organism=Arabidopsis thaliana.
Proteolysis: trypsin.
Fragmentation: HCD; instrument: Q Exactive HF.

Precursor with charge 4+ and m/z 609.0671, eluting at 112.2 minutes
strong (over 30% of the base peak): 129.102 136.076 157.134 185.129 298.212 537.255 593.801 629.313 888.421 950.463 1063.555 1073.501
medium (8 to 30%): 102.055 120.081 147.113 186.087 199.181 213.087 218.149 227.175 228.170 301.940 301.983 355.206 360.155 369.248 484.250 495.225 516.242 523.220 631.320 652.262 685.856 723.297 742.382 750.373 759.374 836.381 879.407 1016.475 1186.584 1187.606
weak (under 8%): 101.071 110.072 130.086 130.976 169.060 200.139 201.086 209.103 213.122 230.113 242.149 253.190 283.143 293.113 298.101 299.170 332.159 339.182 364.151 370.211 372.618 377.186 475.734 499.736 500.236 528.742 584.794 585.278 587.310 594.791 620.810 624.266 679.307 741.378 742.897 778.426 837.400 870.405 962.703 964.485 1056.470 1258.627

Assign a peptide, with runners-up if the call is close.
1. VKPDFYEALLALGQEQFEHAK (confidence 99%)

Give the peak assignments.
101.071 imm. Q; 102.055 imm. E; 110.072 imm. H; 120.081 imm. F; 129.102 y1-H2O; 130.086 y1-NH3; 136.076 imm. Y; 147.113 y1; 157.134 internal AL-CO; 185.129 internal AL; 186.087 internal GQ; 199.181 internal LL-CO; 200.139 y2-H2O; 201.086 internal EA; 209.103 internal HA; 213.087 internal PD; 218.149 y2; 227.175 internal LL; 228.170 b2; 242.149 internal ALG; 293.113 internal YE; 298.212 internal ALL; 299.170 internal LGQ; 355.206 y3; 360.155 internal PDF; 364.151 internal YEA; 369.248 internal ALLA; 475.734 b8^2; 484.250 y4; 499.736 y8-H2O^2; 500.236 y8-NH3^2; 523.220 internal PDFY; 528.742 y9-NH3^2; 537.255 y9^2; 584.794 y10-H2O^2; 585.278 y10-NH3^2; 587.310 b5; 593.801 y10^2; 620.810 y11-NH3^2; 629.313 y11^2; 631.320 y5; 652.262 internal PDFYE; 685.856 y12^2; 723.297 internal PDFYEA; 741.378 y6-H2O; 750.373 b6; 759.374 y6; 870.405 y7-H2O; 888.421 y7; 950.463 b8; 1016.475 y8; 1056.470 y9-NH3; 1063.555 b9; 1073.501 y9; 1186.584 y10

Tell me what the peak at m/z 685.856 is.
m/z 685.856 is due to y12^2, that is, the last 12 residues (LALGQEQFEHAK), charge 2+.

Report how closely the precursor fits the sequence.
Theoretical m/z = 609.0667, thus error = +0.7 ppm.